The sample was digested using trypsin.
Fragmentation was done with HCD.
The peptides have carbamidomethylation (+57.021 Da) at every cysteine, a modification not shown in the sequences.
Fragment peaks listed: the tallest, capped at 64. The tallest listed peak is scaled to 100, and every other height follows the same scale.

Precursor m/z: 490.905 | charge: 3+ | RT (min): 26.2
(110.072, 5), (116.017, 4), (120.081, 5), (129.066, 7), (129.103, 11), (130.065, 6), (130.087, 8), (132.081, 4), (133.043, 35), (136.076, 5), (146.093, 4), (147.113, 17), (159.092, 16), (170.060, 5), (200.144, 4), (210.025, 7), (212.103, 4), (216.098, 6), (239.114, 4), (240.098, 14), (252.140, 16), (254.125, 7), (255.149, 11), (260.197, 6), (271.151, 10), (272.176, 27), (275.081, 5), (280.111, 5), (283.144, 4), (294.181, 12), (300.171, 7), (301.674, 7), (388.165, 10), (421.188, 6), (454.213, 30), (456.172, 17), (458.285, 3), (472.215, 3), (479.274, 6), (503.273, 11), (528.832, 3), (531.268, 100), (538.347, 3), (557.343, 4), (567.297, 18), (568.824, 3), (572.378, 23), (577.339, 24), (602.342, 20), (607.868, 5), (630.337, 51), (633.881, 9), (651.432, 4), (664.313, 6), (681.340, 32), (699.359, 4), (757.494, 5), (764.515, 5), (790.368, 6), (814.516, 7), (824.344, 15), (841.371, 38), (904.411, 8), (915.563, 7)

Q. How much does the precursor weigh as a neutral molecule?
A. From (m/z − 1.00728) × 3 we get 1469.693 Da.

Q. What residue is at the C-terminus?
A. It is lysine (K).

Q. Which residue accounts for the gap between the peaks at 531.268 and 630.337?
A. A gap of 99.069 fits valine (V), residue mass 99.068.

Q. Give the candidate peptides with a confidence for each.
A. NRPYVCNICFK (high, 99%)

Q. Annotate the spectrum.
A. 120.08: immonium F | 129.10: y1-18 | 130.09: y1-17 | 133.04: immonium C(cam) | 136.08: immonium Y | 147.11: y1 | 254.13: b2-17 | 271.15: b2 | 275.08: int. CN | 294.18: y2 | 388.17: int. CNI | 421.19: y6(2+) | 454.21: y3 | 503.27: a4 | 531.27: b4 | 567.30: y4 | 602.34: a5 | 630.34: b5 | 664.31: y5-17 | 681.34: y5 | 790.37: b6 | 824.34: y6-17 | 841.37: y6 | 904.41: b7

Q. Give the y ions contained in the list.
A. y1, y2, y3, y4, y5 and y6.

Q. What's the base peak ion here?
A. The peak at m/z 531.268 is b4: the first 4 residues (NRPY), charge 1+.